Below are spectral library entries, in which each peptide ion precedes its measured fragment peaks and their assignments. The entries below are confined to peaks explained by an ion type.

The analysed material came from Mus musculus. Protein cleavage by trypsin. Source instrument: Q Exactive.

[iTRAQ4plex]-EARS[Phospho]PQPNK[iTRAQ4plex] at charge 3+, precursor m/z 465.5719
101.071	37	immonium Q
112.087	54	immonium R-17
145.109	160	whole tag
184.108	27	internal-PN-28
198.124	61	internal-PQ-28
212.103	41	internal-PN
226.119	151	internal-PQ
243.146	24	y3-17(2+)
246.156	58	a1
251.149	351	b3(2+)
251.660	59	y3(2+)
274.152	83	b1
285.660	574	b4-98(2+)
291.215	361	y1
334.186	150	b5-98(2+)
334.648	156	b4(2+)
345.189	43	b2
355.703	29	y5-17(2+)
388.232	100	y2-17
398.216	105	b6-98(2+)
405.258	293	y2
432.914	307	precursor-98(3+)
447.204	46	b6(2+)
484.264	57	b3-17
484.301	44	y3-18
485.285	46	y3-17
501.290	26	b3
502.311	999	y3
512.295	100	y8-98(2+)
570.312	127	b4-98
612.360	25	y4-18
613.342	182	y4-17
727.423	77	y5
Match confidence: 99%